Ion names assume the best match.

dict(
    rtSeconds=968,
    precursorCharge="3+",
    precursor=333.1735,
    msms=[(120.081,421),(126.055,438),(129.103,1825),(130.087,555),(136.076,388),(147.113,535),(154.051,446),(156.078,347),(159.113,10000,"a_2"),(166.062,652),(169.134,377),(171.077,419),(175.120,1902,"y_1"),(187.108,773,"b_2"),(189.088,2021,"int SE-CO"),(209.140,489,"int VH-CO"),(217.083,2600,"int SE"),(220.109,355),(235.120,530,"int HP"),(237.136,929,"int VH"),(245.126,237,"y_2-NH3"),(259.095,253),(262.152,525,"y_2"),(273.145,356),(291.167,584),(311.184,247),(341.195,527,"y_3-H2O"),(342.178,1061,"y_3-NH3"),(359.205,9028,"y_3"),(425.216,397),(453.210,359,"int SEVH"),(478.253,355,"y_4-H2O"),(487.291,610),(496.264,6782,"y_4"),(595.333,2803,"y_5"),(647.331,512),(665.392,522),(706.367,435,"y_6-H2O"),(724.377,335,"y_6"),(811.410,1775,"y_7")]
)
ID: SVSEVHPSR (prob. 99%)
Molecular formula: C41H68N14O15; Calculated monoisotopic mass: 996.4989 Da; Precursor error: -0.2 ppm; Measured neutral mass: 996.499 Da; Order taken from the database: S1-V2

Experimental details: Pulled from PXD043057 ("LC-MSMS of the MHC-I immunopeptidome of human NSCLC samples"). The analysed material came from Homo sapiens. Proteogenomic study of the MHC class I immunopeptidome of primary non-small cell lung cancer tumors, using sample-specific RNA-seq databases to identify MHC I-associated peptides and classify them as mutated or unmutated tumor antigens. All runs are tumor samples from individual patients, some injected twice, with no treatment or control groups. Sample details: material: lung tumor tissue; clinical group: non-small cell lung carcinoma; extract: MHC class I immunoprecipitation (W6/32), eluted peptides. Prep note: protease digestion skipped. MS/MS acquired on orbitrap.